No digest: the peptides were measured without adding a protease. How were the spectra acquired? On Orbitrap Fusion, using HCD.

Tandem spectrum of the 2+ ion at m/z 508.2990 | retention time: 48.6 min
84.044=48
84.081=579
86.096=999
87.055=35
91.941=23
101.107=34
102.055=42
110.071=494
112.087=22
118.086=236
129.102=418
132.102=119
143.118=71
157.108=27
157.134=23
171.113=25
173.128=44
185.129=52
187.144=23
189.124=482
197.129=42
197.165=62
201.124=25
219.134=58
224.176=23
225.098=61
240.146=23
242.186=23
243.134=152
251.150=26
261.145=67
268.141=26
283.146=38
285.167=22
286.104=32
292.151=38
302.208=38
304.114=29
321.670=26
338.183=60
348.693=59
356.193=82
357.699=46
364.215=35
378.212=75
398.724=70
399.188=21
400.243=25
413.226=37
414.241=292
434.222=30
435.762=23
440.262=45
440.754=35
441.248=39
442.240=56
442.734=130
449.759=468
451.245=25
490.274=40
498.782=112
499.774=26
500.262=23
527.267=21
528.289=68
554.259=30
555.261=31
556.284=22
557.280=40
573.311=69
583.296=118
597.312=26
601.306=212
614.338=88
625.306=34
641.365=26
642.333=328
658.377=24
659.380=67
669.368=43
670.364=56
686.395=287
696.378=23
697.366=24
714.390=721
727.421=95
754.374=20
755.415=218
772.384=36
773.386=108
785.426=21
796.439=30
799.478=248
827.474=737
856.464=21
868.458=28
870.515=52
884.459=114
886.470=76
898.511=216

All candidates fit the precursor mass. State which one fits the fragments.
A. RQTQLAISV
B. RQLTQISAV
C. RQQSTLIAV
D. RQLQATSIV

Candidate C: RQQSTLIAV.

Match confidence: 0.99
Ions assigned: 118.086: y1 | 189.124: y2 | 302.208: y3 | 285.167: b2 | 413.226: b3 | 500.262: b4 | 601.306: b5 | 714.390: b6 | 357.699: b6++ | 827.474: b7 | 414.241: b7++ | 898.511: b8 | 449.759: b8++ | 171.113: y2-H2O | 268.141: b2-NH3 | 583.296: b5-H2O | 292.151: b5-H2O++ | 696.378: b6-H2O | 697.366: b6-NH3 | 348.693: b6-H2O++ | 440.754: b8-H2O++ | 441.248: b8-NH3++ | 573.311: a5 | 686.395: a6 | 799.478: a7 | 870.515: a8 | 157.134: int. IA-CO | 185.129: int. IA | 84.044: imm. Q-NH3 | 86.096: imm. L/I | 112.087: imm. R-NH3